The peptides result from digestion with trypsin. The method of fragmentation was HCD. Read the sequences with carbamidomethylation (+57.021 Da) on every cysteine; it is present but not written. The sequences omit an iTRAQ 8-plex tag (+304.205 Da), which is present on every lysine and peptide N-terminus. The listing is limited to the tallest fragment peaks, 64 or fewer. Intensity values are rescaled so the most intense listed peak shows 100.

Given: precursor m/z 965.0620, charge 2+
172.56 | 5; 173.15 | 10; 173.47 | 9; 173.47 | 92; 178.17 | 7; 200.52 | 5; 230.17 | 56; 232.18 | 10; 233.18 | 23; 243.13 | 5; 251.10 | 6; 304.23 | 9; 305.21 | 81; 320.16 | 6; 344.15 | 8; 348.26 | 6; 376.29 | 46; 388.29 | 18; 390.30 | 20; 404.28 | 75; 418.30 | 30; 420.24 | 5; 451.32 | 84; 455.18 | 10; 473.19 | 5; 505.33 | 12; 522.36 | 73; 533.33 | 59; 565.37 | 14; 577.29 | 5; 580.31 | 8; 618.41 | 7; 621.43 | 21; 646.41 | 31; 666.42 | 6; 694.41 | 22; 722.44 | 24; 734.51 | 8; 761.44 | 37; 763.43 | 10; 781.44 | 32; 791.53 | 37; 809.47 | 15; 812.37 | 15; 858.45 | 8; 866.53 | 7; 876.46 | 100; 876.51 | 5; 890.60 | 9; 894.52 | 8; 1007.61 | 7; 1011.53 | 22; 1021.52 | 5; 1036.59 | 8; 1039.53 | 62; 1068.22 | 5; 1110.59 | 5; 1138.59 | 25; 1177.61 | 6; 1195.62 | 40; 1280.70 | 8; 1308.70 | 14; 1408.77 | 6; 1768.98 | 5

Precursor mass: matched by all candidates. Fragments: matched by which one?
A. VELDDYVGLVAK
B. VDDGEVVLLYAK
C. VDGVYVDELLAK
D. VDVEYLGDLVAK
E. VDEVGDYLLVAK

A - VELDDYVGLVAK. Matched b and y fragment ions: 16 for A, 4 for B, 4 for C, 8 for D and 8 for E.

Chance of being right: 99%
Fragment annotation: 243.13 internal EL, 305.21 whole tag, 320.16 internal YVG, 344.15 internal LDD, 376.29 a1, 404.28 b1, 451.32 y1, 473.19 internal ELDD, 505.33 a2, 522.36 y2, 533.33 b2, 618.41 a3, 621.43 y3, 646.41 b3, 734.51 y4, 761.44 b4, 763.43 y11^2, 791.53 y5, 858.45 b5-H2O, 876.46 b5, 890.60 y6, 1011.53 a6, 1021.52 b6-H2O, 1039.53 b6, 1110.59 a7, 1138.59 b7, 1177.61 b8-H2O, 1195.62 b8, 1280.70 a9, 1308.70 b9